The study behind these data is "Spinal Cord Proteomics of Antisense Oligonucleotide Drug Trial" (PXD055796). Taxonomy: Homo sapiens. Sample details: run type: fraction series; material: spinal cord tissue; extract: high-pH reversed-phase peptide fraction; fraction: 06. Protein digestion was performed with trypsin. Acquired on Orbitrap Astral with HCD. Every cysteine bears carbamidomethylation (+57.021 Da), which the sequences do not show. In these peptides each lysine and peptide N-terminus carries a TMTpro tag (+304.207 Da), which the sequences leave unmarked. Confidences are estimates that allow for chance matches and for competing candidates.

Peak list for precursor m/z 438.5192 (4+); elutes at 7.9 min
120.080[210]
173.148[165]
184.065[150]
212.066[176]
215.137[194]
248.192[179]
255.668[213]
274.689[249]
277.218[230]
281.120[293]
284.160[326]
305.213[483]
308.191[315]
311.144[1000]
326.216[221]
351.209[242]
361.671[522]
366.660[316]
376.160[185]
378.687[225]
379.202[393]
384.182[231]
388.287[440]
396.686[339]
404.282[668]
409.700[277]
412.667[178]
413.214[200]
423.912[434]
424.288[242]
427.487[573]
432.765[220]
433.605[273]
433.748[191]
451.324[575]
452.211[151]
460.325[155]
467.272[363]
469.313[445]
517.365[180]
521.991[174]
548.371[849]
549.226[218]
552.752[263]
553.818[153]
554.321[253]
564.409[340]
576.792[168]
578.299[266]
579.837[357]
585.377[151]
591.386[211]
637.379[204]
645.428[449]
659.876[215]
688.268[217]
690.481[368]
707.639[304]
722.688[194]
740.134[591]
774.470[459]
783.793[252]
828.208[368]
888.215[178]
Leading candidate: VLQEITSQPK
Confidence in the match: near certain, 99%
Modifications: only the fixed ones
Calculated mass: 1750.0486 Da
Explained intensity: 22%
Backbone bonds with an ion: 7 of 9
Protein: Cullin-associated NEDD8-dissociated protein 1 (CAND1, Q86VP6)
Protein positions: 895-904
Organism: Homo sapiens
Cleavage: one end was not made by the enzyme
Residues the ladder does not order: T6-Q8
Matched peaks: y2 2+ (274.689), intact tag (305.213), b1 (404.282), y5 2+ (432.765), y1 (451.324), b2 (517.365), y2 (548.371), y7 2+ (553.818), b3 (645.428), b4 (774.470)